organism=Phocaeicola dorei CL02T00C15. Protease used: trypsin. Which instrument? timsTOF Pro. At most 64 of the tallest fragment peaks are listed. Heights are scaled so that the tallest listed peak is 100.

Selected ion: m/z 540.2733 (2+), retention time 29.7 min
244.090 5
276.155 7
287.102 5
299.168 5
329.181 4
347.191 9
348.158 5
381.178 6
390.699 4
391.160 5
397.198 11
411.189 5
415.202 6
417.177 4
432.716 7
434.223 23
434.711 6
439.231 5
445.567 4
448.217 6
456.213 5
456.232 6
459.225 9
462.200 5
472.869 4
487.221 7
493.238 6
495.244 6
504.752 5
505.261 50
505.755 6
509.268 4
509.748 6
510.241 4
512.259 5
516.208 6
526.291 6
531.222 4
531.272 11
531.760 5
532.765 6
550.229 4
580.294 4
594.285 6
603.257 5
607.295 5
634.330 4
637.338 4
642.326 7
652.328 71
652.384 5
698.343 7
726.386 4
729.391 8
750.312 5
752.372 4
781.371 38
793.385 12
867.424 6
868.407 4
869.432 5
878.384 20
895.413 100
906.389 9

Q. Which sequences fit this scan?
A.
1. ALNEFASAEK [99%]

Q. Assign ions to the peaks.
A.
m/z 244.090: internal NE
m/z 276.155: y2
m/z 299.168: b3
m/z 329.181: y3-H2O
m/z 347.191: y3
m/z 391.160: internal NEF
m/z 411.189: b4-NH3
m/z 434.223: y4
m/z 462.200: internal NEFA
m/z 504.752: y9++
m/z 505.261: y5
m/z 531.760: precursor-NH3++
m/z 652.328: y6
m/z 781.371: y7
m/z 878.384: y8-NH3
m/z 895.413: y8

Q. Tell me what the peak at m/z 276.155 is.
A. The m/z 276.155 peak is y2, meaning the last 2 residues (EK), charge 1+.

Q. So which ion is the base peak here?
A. The peak at m/z 895.413 is y8: the last 8 residues (NEFASAEK), charge 1+.

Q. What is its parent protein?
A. Choice-of-anchor J domain-containing protein (QNN11_11175, A0AA95HSK8), residues 79 to 88 (not unique: other genes encoding it, 11).

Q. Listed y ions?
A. y2, y3, y4, y5, y6, y7, y8 and y9.